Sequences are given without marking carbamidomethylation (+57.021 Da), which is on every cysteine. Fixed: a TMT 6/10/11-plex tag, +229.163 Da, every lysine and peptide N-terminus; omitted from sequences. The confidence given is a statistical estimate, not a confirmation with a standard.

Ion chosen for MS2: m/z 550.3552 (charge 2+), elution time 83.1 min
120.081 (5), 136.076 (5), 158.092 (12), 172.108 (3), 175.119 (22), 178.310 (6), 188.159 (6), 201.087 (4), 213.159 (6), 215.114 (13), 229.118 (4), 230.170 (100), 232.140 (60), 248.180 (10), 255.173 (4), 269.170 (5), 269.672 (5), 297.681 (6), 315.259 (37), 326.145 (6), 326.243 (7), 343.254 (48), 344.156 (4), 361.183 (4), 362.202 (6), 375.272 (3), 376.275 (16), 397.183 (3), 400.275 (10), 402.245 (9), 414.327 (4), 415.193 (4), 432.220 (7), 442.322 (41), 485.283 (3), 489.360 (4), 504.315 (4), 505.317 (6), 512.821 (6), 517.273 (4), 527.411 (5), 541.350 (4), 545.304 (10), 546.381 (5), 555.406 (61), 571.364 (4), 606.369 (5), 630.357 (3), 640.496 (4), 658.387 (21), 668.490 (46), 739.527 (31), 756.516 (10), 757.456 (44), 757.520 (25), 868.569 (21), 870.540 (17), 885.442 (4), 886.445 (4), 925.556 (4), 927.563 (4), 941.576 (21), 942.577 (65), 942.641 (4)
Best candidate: IVLLAEGR (prob. 99%)
Mods: only the fixed ones; Chemical formula: C47[13C]4H91N12[15N]O13; Theoretical neutral mass: 1098.6964 Da; Precursor error: -0.5 ppm; Matched intensity: 67%; Bond coverage: 7 of 7; Organism: Mus musculus; Order taken from the database: none
Fragment ions: y1-NH3 = 158.092 | y1 = 175.119 | int. AE = 201.087 | int. VL = 213.159 | y2-NH3 = 215.114 | whole tag = 230.170 | y2 = 232.140 | a1 = 315.259 | int. VLL = 326.243 | b1 = 343.254 | y3-NH3 = 344.156 | y3 = 361.183 | a2 = 414.327 | y4-NH3 = 415.193 | y4 = 432.220 | b2 = 442.322 | a3 = 527.411 | parent-H2O++ = 541.350 | y5 = 545.304 | b3 = 555.406 | a4 = 640.496 | y6 = 658.387 | b4 = 668.490 | b5 = 739.527 | y7 = 757.456 | b6 = 868.569

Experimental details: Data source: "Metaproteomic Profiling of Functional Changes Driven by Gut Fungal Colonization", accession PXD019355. Taxonomy: Mus musculus. Gnotobiotic mice were colonized with a bacterial consortium, a fungal consortium, both, or kept germ-free to study how gut fungi change the host proteome. Jejunal tissue was analysed with TMT 6-plex labelling, with several samples mixed in each run. Recorded for this sample: material: jejunal tissue. The enzyme used for digestion was trypsin. Acquisition details: instrument Orbitrap Fusion Lumos, fragmentation HCD.